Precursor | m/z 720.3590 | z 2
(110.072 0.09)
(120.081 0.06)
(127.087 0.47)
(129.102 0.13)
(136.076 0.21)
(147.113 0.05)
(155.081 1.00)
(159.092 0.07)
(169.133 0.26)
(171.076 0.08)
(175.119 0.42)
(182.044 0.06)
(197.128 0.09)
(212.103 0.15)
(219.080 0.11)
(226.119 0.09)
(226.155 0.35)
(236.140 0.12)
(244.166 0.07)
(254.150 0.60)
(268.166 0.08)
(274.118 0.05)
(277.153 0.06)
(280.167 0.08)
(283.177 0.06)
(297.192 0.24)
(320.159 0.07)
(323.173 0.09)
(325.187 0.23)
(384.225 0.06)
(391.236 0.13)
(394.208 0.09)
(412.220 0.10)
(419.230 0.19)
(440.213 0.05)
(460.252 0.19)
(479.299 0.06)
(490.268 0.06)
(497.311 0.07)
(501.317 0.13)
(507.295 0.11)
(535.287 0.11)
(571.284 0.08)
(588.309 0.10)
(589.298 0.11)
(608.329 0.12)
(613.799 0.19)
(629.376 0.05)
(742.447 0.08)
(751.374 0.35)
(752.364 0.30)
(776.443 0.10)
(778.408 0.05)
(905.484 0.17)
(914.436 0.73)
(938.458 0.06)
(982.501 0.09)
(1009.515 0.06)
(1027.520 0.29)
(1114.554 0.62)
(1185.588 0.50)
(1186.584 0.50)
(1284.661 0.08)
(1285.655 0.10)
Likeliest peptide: VNPM[+15.9949]GFLETPYR
Certainty: 90%
PTMs: oxidation on M4
Intensity explained: 10%
Bonds covered: 4 of 11
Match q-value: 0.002
Residues whose order the peaks leave open: V1-N2, P3-M4, G5-F6, L7-Y11
Assignments: 120.08 (immonium F), 136.08 (immonium Y), 175.12 (y1), 283.18 (a3), 394.21 (b4-CH4SO), 613.80 (y10^2+), 778.41 (y6), 982.50 (y8)
Likely interfering peptide: GPVASIYYQGLDR/2 at m/z 719.87, with 155.08 (b2), 254.15 (b3), 325.19 (b4), 412.22 (b5), 460.25 (y4), 588.31 (y5), 751.37 (y6), 914.44 (y7), 1027.52 (y8), 1114.55 (y9), 1185.59 (y10), 1284.66 (y11)

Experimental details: Taxonomy: Maribacter sp. MAR_2009_72. Experimental condition: strain: MAR_2009_72 (DSM 29384); material: cells; medium: HaHa_100V with 0.3 g/L casamino acids; treatment: galactose; dose: 2 g/L; time: harvest at OD600 0.25. enzyme=trypsin. Note that the data were acquired on Q Exactive HF with HCD fragmentation.